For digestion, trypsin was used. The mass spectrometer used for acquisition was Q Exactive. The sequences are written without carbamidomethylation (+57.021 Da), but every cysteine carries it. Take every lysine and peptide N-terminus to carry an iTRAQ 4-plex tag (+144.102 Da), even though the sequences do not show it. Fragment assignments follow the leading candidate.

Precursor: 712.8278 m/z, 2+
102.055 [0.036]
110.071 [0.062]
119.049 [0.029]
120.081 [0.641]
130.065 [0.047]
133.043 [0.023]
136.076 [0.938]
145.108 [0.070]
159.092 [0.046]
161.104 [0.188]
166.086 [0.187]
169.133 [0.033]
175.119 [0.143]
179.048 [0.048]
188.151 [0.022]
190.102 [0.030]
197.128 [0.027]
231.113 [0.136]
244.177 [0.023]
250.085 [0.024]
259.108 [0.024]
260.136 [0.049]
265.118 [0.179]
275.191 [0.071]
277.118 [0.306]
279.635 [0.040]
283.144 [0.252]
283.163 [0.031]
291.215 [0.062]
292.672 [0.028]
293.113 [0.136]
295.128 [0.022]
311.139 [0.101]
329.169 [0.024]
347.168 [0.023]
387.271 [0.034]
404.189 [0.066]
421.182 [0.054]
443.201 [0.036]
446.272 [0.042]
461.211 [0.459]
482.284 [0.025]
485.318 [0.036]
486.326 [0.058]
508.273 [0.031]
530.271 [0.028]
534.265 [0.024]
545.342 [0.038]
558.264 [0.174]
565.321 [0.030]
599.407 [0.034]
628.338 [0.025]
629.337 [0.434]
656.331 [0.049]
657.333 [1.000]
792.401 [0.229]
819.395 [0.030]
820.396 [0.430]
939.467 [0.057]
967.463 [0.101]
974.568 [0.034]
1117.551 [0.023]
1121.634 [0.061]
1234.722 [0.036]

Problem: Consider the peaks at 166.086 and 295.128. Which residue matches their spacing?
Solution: The gap equals 129.042 and corresponds to glutamate (E), which has a residue mass of 129.043.

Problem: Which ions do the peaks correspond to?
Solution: y1 +F = 166.086 | y2 +E = 295.128 | b1 +D = 260.136 | b2 +S = 347.168 | b3 +G = 404.189 | b4 +G = 461.211 | b5 +P = 558.264 | b6 +V = 657.333 | b7 +Y = 820.396 | b8 +F = 967.463 | y2-H2O = 277.118 | b4-H2O = 443.201 | a5 = 530.271 | a6 = 629.337 | a7 = 792.401 | a8 = 939.467 | int PV-CO = 169.133 | int PV = 197.128 | int YE-CO = 265.118 | int YF-CO = 283.144 | int YE = 293.113 | int YF = 311.139 | immonium E = 102.055 | immonium F = 120.081 | immonium Y = 136.076 | cleaved tag = 145.108

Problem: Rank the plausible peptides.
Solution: {"DSGGPVYFYEF": "very strong"}

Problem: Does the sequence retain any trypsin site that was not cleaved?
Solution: No.

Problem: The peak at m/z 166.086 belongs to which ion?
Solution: For m/z 166.086, the assignment is y1: the last residue (F), charge 1+.

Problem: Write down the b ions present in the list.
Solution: b1, b2, b3, b4, b5, b6, b7 and b8.

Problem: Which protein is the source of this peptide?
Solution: Carboxylesterase 5A (Ces5a, Q6AW46), residues 425 to 435.